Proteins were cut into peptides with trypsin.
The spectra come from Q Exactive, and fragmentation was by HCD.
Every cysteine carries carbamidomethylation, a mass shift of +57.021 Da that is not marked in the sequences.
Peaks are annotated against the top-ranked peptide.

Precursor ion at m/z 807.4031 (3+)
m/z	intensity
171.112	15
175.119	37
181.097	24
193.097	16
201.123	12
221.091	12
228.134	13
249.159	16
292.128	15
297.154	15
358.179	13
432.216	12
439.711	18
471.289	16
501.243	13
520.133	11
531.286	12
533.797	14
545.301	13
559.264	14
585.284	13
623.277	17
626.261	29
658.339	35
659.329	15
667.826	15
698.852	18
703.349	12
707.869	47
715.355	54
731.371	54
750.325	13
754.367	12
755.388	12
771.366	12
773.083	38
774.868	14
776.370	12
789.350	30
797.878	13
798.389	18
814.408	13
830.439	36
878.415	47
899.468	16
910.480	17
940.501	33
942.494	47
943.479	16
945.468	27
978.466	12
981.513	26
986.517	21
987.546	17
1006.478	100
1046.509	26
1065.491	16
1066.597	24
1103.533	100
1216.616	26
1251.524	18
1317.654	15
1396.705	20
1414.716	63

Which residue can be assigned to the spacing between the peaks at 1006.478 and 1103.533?
Between the peaks lies a gap of 97.055, matching proline (P), for which the residue mass is 97.053.

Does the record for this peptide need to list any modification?
Yes. On the peptide: oxidation on M2.

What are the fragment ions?
171.112 → internal AV
175.119 → y1
193.097 → internal GY-CO
221.091 → internal GY
228.134 → internal AVG
292.128 → internal YQ
358.179 → b7(2+)
432.216 → y3
439.711 → b8(2+)
545.301 → y4
559.264 → b5
585.284 → internal PTLGTD
658.339 → b6
659.329 → b12(2+)
698.852 → y13-H2O(2+)
707.869 → y13(2+)
715.355 → b7
731.371 → y6
830.439 → y7
878.415 → b8
945.468 → y8
1006.478 → b9
1046.509 → y9
1103.533 → b10
1216.616 → y11
1317.654 → b12
1396.705 → y13-H2O
1414.716 → y13

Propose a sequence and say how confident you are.
RM[+15.9949]PSAVGYQPTLGTDVGELQER - 0.95

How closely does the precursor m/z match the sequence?
We calculate m/z 807.4007, so the error is +3.0 ppm.

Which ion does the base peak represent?
The signal at m/z 1006.478 is annotated b9: the first 9 residues (RMPSAVGYQ), charge 1+.

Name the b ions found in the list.
b5, b6, b7, b8, b9, b10 and b12.

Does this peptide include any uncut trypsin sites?
Missed cleavages: 1; C-terminal to R1.